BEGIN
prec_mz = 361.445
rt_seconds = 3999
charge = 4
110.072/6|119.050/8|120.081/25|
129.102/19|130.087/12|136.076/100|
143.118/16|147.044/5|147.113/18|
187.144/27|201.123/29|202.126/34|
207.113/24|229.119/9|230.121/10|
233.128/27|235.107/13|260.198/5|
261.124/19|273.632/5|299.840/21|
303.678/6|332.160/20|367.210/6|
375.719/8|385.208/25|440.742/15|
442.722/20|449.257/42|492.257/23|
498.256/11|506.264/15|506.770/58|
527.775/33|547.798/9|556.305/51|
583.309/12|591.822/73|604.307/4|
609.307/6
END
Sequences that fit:
- PYAVDFQRRYK	99%
Formula: C67H99N19O17; Calculated monoisotopic mass: 1441.7466 Da; Matched intensity: 66%; Bond coverage: 6 of 10; Protein match: 1,4-alpha-glucan-branching enzyme (GBE1, Q04446); Location: 40-50; Taxon: Homo sapiens
Assignments:
y1	147.11
y5²⁺	375.72
y6²⁺	449.26
y6³⁺	299.84
y7²⁺	506.77
y8²⁺	556.31
y9²⁺	591.82
b2	261.12
b3	332.16
y1-H2O	129.10
y1-NH3	130.09
y5-NH3²⁺	367.21
y6-NH3²⁺	440.74
y7-NH3²⁺	498.26
y9-NH3²⁺	583.31
a2	233.13
internal YA-CO	207.11
internal YA	235.11
imm(F)	120.08
imm(Y)	136.08

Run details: The sample was obtained from Homo sapiens. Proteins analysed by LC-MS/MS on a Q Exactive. Sample details: method: Q Exactive, LC-MS/MS. Proteolytic enzyme: trypsin. Precursor fragmentation: HCD.